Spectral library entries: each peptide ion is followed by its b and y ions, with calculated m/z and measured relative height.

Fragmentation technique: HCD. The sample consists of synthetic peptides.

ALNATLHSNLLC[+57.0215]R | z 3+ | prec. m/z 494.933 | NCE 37
175.119 (13.0) y1
185.128 (22.0) b2
299.171 (6.0) b3
335.150 (13.0) y2
448.234 (15.0) y3
450.229 (49.0) y7++
506.771 (7.0) y8++
557.295 (10.0) y9++
561.318 (10.0) y4
592.814 (11.0) y10++
649.835 (11.0) y11++
675.361 (24.0) y5
762.393 (100.0) y6
808.431 (1.0) b8
899.452 (77.0) y7
1012.536 (24.0) y8
1113.583 (12.0) y9

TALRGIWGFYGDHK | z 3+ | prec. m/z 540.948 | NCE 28
147.113 (14.3) y1
173.092 (21.4) b2
284.172 (41.1) y2
306.695 (3.6) b6++
310.145 (32.2) y5++
383.680 (23.2) y6++
399.199 (3.6) y3
399.735 (21.4) b7++
412.190 (35.7) y7++
428.245 (37.5) b8++
442.277 (5.4) b4
456.220 (58.9) y4
499.299 (12.5) b5
501.780 (8.9) b9++
505.230 (26.8) y8++
583.311 (3.6) b10++
612.383 (82.1) b6
619.283 (100.0) y5
668.333 (7.1) y11++
724.875 (64.3) y12++
737.865 (1.8) b13++
760.394 (23.2) y13++
766.352 (32.2) y6
798.462 (26.8) b7
823.373 (75.0) y7
855.484 (69.6) b8
1002.552 (28.6) b9
1009.453 (10.7) y8

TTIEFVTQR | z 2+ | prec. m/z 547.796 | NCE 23
203.103 (46.0) b2
303.178 (6.0) y2
316.187 (8.0) b3
390.206 (4.0) y6++
404.225 (32.0) y3
445.229 (23.0) b4
446.748 (40.0) y7++
497.272 (6.0) y8++
503.294 (33.0) y4
592.298 (7.0) b5
650.362 (79.0) y5
691.366 (5.0) b6
779.405 (100.0) y6
792.414 (2.0) b7
892.489 (81.0) y7
920.472 (1.0) b8
993.536 (3.0) y8

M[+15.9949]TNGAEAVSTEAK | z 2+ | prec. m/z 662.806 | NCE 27
147.113 (14.0) y1
218.150 (22.0) y2
249.090 (94.0) b2
347.193 (10.0) y3
363.133 (20.0) b3
420.155 (16.0) b4
448.240 (17.0) y4
491.192 (17.0) b5
535.272 (82.0) y5
538.765 (3.0) y11++
620.234 (11.0) b6
634.341 (45.0) y6
691.272 (8.0) b7
705.378 (66.0) y7
790.340 (9.0) b8
834.420 (91.0) y8
905.457 (33.0) y9
962.479 (89.0) y10
1076.522 (100.0) y11
1177.570 (17.0) y12

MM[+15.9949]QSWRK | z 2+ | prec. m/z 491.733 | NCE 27
147.113 (30.0) y1
279.083 (26.0) b2
303.214 (12.0) y2
352.696 (4.0) y5++
407.142 (12.0) b3
426.213 (39.0) y6++
489.293 (12.0) y3
576.325 (51.0) y4
704.384 (100.0) y5
851.419 (16.0) y6

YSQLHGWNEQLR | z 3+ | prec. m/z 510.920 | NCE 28
175.119 (4.0) y1
251.103 (8.0) b2
288.203 (4.0) y2
379.161 (1.0) b3
416.262 (7.0) y3
423.217 (2.0) y6++
520.257 (29.0) y8++
545.304 (8.0) y4
576.799 (13.0) y9++
640.828 (15.0) y10++
659.347 (13.0) y5
684.344 (100.0) y11++
845.426 (5.0) y6
902.448 (23.0) y7
1039.507 (9.0) y8
1152.591 (2.0) y9

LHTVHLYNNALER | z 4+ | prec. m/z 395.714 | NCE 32
175.119 (45.0) y1
209.126 (2.0) y3++
251.150 (37.0) b2
294.666 (15.0) b5++
304.162 (81.0) y2
351.208 (17.0) b6++
352.198 (5.0) b3
417.246 (100.0) y3
432.740 (13.0) b7++
451.266 (8.0) b4
488.283 (6.0) y4
489.761 (28.0) b8++
546.783 (12.0) b9++
588.325 (22.0) b5
701.409 (12.0) b6
864.473 (3.0) b7
978.516 (3.0) b8